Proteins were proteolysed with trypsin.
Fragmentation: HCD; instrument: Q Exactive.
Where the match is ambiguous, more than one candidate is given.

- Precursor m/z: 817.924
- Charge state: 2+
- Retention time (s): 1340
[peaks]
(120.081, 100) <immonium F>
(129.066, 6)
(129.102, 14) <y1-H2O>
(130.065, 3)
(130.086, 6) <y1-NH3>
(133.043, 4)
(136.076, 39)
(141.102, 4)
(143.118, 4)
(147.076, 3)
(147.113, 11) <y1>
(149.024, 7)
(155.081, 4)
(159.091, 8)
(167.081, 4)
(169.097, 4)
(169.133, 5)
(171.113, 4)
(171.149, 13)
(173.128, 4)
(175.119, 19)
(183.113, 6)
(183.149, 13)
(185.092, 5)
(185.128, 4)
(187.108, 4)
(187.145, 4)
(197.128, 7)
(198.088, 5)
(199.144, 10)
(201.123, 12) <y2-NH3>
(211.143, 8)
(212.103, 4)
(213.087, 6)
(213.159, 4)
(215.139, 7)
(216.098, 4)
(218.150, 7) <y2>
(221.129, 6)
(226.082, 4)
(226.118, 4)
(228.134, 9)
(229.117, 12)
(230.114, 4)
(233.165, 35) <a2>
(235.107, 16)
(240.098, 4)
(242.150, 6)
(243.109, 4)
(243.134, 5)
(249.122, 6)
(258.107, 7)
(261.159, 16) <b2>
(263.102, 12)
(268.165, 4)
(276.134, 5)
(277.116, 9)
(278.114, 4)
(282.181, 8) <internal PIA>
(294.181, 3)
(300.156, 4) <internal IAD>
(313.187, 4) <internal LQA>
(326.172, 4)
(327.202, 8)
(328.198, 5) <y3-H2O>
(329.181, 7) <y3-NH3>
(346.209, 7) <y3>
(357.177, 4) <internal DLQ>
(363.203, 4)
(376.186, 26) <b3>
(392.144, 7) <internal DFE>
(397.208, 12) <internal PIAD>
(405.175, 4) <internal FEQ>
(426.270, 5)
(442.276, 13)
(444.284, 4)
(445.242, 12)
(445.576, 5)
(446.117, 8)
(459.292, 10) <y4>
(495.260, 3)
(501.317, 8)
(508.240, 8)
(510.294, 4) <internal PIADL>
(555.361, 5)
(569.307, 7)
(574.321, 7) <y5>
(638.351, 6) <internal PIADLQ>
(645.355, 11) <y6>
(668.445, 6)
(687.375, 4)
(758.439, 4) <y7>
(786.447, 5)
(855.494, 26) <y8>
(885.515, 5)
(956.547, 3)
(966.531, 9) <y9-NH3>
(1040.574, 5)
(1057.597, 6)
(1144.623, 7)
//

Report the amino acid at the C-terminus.
Lysine [K].

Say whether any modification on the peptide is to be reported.
No, none to report.

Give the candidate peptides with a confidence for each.
FLDFEQPIADLQAK (prob. 99%)